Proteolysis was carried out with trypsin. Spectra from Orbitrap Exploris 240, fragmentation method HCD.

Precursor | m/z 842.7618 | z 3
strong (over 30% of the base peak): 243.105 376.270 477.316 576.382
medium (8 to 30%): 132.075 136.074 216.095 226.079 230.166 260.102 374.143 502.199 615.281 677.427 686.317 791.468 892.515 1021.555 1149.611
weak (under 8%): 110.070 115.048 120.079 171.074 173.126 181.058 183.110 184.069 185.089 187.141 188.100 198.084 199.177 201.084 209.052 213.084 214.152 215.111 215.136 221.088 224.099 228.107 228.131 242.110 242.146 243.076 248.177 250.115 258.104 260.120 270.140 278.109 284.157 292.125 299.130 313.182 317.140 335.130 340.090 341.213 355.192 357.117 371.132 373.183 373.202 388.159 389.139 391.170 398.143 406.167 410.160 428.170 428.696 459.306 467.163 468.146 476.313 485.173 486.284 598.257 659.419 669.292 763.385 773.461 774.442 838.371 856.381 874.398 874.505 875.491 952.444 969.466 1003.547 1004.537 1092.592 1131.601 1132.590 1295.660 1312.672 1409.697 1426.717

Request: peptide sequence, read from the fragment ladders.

With a charge of 3+, the precursor at m/z 842.7618 amounts to 2525.264 Da as a neutral molecule.

y series, read from the C-terminus, starting from water plus a proton (19.018):
y1 376.270: +357.252 = K(+229.16)
y2 477.316: +101.046 = T
y3 576.382: +99.066 = V
y4 677.427: +101.045 = T
y5 791.468: +114.041 = N
y6 892.515: +101.047 = T
y7 1021.555: +129.040 = E
y8 1092.592: +71.037 = A
y9 1149.611: +57.019 = G
y10 1312.672: +163.061 = Y
y11 1426.717: +114.045 = N
Between the last y ion and the whole peptide (MH+): 1099.55 = an unresolved gap

Beginning at a proton (1.007), read the b ions from the N-terminus:
b2 243.105: +242.098 = a gap, perhaps N + Q
b3 374.143: +131.038 = M
b4 502.199: +128.056 = Q
b5 615.281: +113.082 = L/I
b6 686.317: +71.036 = A
b8 874.398: +188.081 = a gap, perhaps G + M, or S + T

Between the cleavages of b 874.398 and y 1426.717, by the precursor mass: 226.16 = a mass that would fit L/I + L/I

Partial sequence: (242.098 Da)MQLA(188.081 Da)(226.16 Da)NYGAETNTVTK(tmt). Mass does not tell L from I, so L stands for either.

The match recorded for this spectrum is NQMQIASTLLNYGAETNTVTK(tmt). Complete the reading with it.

Gap 242.098 -> NQ (242.102)
Gap 188.081 -> ST (188.080)
Gap 226.16 -> LL (226.168)
Peptide mass: 2525.300 Da (calculated).

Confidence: firm, 99%
Explained peaks:
376.270,y1
477.316,y2
576.382,y3
677.427,y4
791.468,y5
892.515,y6
1021.555,y7
1092.592,y8
1149.611,y9
1312.672,y10
1426.717,y11
243.105,b2
374.143,b3
502.199,b4
615.281,b5
686.317,b6
874.398,b8
459.306,y2-18
659.419,y4-18
773.461,y5-18
774.442,y5-17
874.505,y6-18
875.491,y6-17
1003.547,y7-18
1004.537,y7-17
1131.601,y9-18
1132.590,y9-17
1409.697,y11-17
226.079,b2-17
357.117,b3-17
485.173,b4-17
598.257,b5-17
669.292,b6-17
856.381,b8-18
969.466,b9-18
215.111,a2
187.141,int TL-28
188.100,int TN-28
198.084,int TN-18
201.084,int AE
214.152,int QI-28
215.136,int TL
216.095,int TN
221.088,int YG
228.131,int LN
242.110,int AST-18
242.146,int QI
250.115,int NY-28
258.104,int GAE
260.102,int QM
260.120,int AST
278.109,int NY
292.125,int YGA
299.130,int TNT-18
313.182,int QIA
317.140,int TNT
335.130,int NYG
341.213,int LLN
373.183,int MQI
373.202,int IAST
388.159,int QMQ
406.167,int NYGA
136.074,Y immonium
230.166,whole tag